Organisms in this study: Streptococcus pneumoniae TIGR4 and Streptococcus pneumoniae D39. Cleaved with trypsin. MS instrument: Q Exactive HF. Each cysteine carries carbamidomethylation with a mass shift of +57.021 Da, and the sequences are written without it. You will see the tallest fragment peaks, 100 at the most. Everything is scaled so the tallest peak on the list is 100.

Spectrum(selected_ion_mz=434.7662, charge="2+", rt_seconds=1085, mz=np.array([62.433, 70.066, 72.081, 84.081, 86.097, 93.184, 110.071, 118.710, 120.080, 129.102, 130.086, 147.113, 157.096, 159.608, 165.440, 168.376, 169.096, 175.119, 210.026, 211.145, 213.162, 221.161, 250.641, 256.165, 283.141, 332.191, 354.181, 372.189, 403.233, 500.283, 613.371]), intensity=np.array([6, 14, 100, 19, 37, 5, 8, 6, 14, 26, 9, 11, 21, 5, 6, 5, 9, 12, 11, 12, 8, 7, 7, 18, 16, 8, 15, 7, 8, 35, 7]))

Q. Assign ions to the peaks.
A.
147.113  y1 +K
332.191  y3 +NA
403.233  y4 +A
500.283  y5 +P
250.641  y5++
613.371  y6 +L
157.096  b2 +VG
256.165  b3 +V
130.086  y1-NH3
129.102  a2
169.096  PA internal
211.145  LP internal
283.141  PAN internal
70.066  immonium P
72.081  immonium V
84.081  immonium K-NH3
86.097  immonium L/I

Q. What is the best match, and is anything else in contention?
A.
* VGVLPANAK (very high, 99%)

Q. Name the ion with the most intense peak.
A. At m/z 72.081: immonium V, corresponding to the immonium ion of valine.

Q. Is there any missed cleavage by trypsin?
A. Count: 0.

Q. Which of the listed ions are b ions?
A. b2 and b3.

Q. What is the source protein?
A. Cell wall surface anchor family protein (SP_0463, A0A0H2UNM7, Streptococcus pneumoniae), residues 66 to 74.